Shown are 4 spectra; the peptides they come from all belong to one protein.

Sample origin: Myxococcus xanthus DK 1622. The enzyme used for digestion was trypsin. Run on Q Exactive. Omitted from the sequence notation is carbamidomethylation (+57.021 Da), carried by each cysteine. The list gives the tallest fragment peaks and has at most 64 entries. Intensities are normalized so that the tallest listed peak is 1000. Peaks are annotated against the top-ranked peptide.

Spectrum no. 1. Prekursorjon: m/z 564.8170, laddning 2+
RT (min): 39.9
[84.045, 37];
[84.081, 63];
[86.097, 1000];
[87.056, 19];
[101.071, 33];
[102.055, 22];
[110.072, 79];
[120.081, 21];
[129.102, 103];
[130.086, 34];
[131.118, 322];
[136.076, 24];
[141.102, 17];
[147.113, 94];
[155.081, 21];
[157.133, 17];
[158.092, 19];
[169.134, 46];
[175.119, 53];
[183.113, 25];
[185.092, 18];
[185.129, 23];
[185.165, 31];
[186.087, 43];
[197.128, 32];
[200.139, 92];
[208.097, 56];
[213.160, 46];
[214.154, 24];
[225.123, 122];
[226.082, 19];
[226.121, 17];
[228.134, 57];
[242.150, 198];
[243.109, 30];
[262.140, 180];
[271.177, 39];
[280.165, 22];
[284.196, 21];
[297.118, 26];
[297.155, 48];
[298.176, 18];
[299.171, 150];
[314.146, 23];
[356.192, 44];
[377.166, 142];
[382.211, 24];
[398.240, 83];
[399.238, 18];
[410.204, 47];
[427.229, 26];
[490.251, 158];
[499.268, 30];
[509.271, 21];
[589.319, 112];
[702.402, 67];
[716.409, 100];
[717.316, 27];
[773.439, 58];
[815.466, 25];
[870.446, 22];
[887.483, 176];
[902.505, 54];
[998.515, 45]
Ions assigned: 147.113 -> y1, 262.140 -> y2, 377.166 -> y3, 490.251 -> y4, 589.319 -> y5, 702.402 -> y6, 773.439 -> y7, 887.483 -> y8, 242.150 -> b2, 356.192 -> b3, 427.229 -> b4, 129.102 -> y1-H2O, 130.086 -> y1-NH3, 998.515 -> y9-NH3, 499.268 -> y9-H2O(2+), 225.123 -> b2-NH3, 410.204 -> b4-NH3, 214.154 -> a2, 399.238 -> a4, 157.133 -> int AL-CO, 158.092 -> int NA-CO, 185.129 -> int AL, 185.165 -> int LV-CO, 186.087 -> int NA, 213.160 -> int LV, 243.109 -> int QN, 284.196 -> int ALV, 299.171 -> int NAL, 314.146 -> int QNA, 398.240 -> int NALV, 84.045 -> imm Q-NH3, 84.081 -> imm K-NH3, 86.097 -> imm L/I, 87.056 -> imm N, 101.071 -> imm Q
Best hit: LQNALVIDDK
ID confidence: 0.99

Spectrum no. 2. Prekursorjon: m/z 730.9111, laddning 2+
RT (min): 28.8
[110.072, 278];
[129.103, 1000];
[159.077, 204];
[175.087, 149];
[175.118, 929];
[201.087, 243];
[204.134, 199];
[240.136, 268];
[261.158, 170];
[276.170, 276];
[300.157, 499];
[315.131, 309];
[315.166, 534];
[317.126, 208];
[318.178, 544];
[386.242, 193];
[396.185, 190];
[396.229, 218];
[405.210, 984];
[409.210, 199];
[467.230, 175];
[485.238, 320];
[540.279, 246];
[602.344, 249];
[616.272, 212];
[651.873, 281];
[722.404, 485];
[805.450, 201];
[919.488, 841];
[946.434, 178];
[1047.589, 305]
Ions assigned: 204.134 -> y2, 261.158 -> y3, 318.178 -> y4, 405.210 -> y5, 805.450 -> y9, 919.488 -> y10, 1047.589 -> y11, 602.344 -> y13(2+), 651.873 -> y14(2+), 159.077 -> b2, 315.166 -> b4, 129.103 -> y1-H2O, 240.136 -> b3-H2O, 396.229 -> b5-H2O, 722.404 -> precursor-NH3(2+)
Best hit: GTVGVKNTSLVSGGGK
ID confidence: 0.99

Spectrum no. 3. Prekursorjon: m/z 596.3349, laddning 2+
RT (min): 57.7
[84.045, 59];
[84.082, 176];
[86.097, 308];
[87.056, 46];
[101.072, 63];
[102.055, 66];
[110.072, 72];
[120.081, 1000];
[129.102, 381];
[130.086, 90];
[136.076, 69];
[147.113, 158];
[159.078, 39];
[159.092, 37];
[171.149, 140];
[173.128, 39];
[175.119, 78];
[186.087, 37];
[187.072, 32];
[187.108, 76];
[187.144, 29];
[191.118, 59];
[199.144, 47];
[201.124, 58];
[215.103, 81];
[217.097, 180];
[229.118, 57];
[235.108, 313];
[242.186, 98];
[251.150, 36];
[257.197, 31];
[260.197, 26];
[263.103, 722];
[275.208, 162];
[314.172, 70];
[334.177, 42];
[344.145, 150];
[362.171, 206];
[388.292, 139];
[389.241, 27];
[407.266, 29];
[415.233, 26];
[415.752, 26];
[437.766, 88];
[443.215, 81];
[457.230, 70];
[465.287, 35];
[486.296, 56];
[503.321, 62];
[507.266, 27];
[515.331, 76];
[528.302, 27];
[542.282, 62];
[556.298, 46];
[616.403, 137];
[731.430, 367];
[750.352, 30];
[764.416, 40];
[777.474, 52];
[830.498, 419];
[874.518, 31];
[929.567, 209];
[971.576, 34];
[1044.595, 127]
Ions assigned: 147.113 -> y1, 275.208 -> y2, 388.292 -> y3, 503.321 -> y4, 616.403 -> y5, 731.430 -> y6, 830.498 -> y7, 415.752 -> y7(2+), 929.567 -> y8, 465.287 -> y8(2+), 1044.595 -> y9, 263.103 -> b2, 362.171 -> b3, 129.102 -> y1-H2O, 130.086 -> y1-NH3, 257.197 -> y2-H2O, 486.296 -> y4-NH3, 235.108 -> a2, 334.177 -> a3, 171.149 -> int VV-CO, 187.108 -> int DV-CO, 199.144 -> int VV, 201.124 -> int DL-CO, 215.103 -> int DV, 229.118 -> int DL, 242.186 -> int LK, 314.172 -> int DVV, 344.145 -> int DLD, 443.215 -> int VDLD, 457.230 -> int DLDL, 84.082 -> imm K-NH3, 86.097 -> imm L/I, 120.081 -> imm F
Best hit: FDVVDLDLKK
ID confidence: 0.99

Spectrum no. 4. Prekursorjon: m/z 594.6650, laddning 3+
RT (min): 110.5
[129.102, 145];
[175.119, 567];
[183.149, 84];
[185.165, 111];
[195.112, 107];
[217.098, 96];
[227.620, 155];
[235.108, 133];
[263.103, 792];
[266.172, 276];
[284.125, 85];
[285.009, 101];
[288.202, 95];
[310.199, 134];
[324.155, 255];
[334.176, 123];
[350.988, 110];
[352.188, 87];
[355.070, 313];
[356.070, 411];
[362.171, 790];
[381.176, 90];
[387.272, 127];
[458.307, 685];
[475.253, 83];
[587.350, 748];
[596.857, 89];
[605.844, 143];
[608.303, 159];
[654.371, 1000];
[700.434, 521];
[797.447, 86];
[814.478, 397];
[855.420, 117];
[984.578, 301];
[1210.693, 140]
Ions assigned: 175.119 -> y1, 288.202 -> y2, 387.272 -> y3, 458.307 -> y4, 587.350 -> y5, 700.434 -> y6, 814.478 -> y7, 984.578 -> y9, 1210.693 -> y11, 605.844 -> y11(2+), 654.371 -> y12(2+), 263.103 -> b2, 362.171 -> b3, 475.253 -> b4, 855.420 -> b8, 797.447 -> y7-NH3, 235.108 -> a2, 334.176 -> a3, 195.112 -> int PP, 284.125 -> int PEG, 324.155 -> int PPE, 381.176 -> int PPEG, 608.303 -> int PPEGLN
Best hit: FDVLPPEGLNLEAVLR
ID confidence: 0.99

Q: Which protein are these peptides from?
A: Large ribosomal subunit protein uL4 (rplD, Q1D774).

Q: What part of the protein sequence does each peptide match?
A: FDVVDLDLKK (4-13), GTVGVKNTSLVSGGGK (47-62), LQNALVIDDK (149-158), FDVLPPEGLNLEAVLR (173-188).

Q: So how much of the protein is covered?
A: 52 of 207 residues; coverage 25%.